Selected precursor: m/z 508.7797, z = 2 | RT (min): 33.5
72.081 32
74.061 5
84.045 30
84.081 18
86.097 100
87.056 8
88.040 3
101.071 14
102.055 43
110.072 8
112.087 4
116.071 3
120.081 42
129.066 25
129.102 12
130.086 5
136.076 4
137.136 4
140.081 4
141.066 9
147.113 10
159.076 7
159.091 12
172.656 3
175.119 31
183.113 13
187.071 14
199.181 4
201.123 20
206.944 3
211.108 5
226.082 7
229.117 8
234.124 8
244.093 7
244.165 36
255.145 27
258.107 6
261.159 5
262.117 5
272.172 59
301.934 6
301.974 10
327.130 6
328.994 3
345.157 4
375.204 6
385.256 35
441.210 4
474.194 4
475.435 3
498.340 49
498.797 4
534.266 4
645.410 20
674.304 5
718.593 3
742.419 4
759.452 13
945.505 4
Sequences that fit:
* AGENFLIPR	99%
Formula: C46H73N13O13 | Monoisotopic mass: 1015.5451 Da | Precursor mass error: -0.2 ppm | Explained intensity: 67% | Backbone bonds with an ion: 7 of 8 | Observed mass: 1015.545 Da | Order not fixed by the main ion series: A1-G2
Explained peaks: 86.097 L/I immonium | 272.172 y(2) | 498.340 y(4) | 102.055 E immonium | 120.081 F immonium | 385.256 y(3) | 175.119 y(1) | 84.045 E-H2O immonium | 255.145 y(2)-NH3 | 129.066 b(2) | 645.410 y(5) | 101.071 a(2) | 187.071 GE internal | 759.452 y(6) | 234.124 NF-CO internal | 87.056 N immonium | 159.076 GE-CO internal | 226.082 EN-H2O internal | 244.093 EN internal | 258.107 b(3) | 375.204 NFL internal | 262.117 NF internal | 261.159 FL internal | 742.419 y(6)-NH3 | 112.087 R-NH3 immonium

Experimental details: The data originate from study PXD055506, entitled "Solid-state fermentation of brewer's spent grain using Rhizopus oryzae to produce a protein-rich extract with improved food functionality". The study covers Hordeum vulgare and Rhizopus arrhizus. Proteins extracted in iST PreOmics Lyse buffer with focused ultrasonication, digested with the iST PreOmics kit; LC-MS/MS on a Q Exactive HF. Digestion of the proteins employed trypsin. Fragment spectra were generated by HCD and measured on Q Exactive HF.